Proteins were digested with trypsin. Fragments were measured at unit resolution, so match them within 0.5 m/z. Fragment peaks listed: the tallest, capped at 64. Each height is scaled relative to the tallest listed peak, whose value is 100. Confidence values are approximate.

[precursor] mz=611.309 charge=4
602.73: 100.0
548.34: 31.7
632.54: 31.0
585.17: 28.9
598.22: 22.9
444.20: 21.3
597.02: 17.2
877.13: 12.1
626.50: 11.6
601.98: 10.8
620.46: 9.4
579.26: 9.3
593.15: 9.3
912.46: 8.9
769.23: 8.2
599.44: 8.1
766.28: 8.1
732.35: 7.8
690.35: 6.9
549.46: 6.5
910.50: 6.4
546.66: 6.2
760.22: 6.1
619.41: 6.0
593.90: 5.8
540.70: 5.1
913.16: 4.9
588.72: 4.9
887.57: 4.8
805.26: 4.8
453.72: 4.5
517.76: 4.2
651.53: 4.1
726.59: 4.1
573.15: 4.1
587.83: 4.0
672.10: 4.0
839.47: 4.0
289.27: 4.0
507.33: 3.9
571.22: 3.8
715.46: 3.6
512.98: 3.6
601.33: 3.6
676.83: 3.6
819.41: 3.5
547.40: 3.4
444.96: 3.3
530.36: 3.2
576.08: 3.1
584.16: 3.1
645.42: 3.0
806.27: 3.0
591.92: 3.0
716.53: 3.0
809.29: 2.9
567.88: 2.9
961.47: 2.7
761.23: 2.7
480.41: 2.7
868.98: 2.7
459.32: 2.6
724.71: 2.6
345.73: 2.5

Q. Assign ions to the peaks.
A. 548.34 = y5; 619.41 = y6; 690.35 = y7; 602.73 = y12++; 620.46 = b11++; 769.23 = b14++; 877.13 = b16++; 585.17 = b16+++; 912.46 = b17++; 632.54 = b18+++; 530.36 = y5-H2O; 549.46 = y5 isotope

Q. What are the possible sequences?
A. QTTVHNDDKVTIIATDAAGNETK
ID confidence: secure
Not ruled out: none found

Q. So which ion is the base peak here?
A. At m/z 602.73 the ion is y12++, which denotes the last 12 residues (IIATDAAGNETK), charge 2+.

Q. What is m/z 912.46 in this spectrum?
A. The m/z 912.46 peak is b17++, meaning the first 17 residues (QTTVHNDDKVTIIATDA), charge 2+.

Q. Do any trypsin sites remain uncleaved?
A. The enzyme failed to cut after K9, giving a count of 1.